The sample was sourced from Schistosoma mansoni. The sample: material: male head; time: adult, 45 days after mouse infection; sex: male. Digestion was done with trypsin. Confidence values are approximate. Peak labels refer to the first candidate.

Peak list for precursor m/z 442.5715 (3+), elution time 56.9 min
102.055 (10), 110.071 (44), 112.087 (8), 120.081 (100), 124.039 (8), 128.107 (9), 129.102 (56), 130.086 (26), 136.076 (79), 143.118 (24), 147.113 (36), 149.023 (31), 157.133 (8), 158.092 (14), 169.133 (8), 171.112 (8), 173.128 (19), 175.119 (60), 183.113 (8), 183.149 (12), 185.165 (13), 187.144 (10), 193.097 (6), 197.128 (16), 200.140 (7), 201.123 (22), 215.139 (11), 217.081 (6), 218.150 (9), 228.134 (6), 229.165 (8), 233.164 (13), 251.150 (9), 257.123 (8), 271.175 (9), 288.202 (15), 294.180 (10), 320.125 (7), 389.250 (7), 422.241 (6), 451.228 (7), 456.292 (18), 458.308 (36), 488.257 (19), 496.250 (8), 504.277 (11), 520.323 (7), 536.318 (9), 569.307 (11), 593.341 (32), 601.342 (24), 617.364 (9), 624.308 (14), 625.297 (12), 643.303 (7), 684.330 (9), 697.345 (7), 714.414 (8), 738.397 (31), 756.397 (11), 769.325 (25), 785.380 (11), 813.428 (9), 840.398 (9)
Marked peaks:
175.119	y1
288.202	y2
458.308	y4
769.325	b6
158.092	y1-NH3
271.175	y2-NH3
102.055	imm. E
112.087	imm. R-NH3
Plausible peptides:
- C[+39.9949]KRPEDVGLLR | outside chance